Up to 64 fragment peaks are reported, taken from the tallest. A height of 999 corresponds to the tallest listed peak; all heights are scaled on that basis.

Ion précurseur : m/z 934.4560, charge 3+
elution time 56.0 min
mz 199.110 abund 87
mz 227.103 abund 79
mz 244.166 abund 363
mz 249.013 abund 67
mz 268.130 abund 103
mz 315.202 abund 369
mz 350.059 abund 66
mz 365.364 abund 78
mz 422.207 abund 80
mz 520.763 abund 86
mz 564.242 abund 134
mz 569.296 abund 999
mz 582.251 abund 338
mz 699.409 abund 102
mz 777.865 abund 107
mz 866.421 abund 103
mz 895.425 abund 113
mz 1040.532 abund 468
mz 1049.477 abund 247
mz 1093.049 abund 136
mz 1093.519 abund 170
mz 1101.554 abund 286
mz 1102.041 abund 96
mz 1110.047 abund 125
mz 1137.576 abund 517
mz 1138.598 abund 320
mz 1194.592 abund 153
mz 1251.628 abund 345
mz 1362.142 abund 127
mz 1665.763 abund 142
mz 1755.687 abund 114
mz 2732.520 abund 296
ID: AGPEGTSPPTPTPSTATGGPPEDSPTVAPK
Conf.: probable
Elemental formula: C120H189N31O46
Theoretical neutral mass: 2800.3403 Da
Error: +2.1 ppm
Cleavages seen: 10 of 29
Protein: Histone-lysine N-methyltransferase 2B (KMT2B, Q9UMN6)
Location: 487-516
Species: Homo sapiens
Fragment annotation:
199.110	internal PT
227.103	internal PE
244.166	y2
315.202	y3
520.763	y10^2
569.296	y11^2
582.251	b7-18
699.409	y7
895.425	b10
1040.532	y10
1093.049	y23-17^2
1093.519	b12
1101.554	y23^2
1137.576	y11
1194.592	y12
1251.628	y13

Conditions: Organism(s): Homo sapiens. The sample: treatment: SP1 motif DNA; method: label-free; reduction/alkylation: TCEP and MMTS. The enzyme used for digestion was trypsin. Ions fragmented via HCD.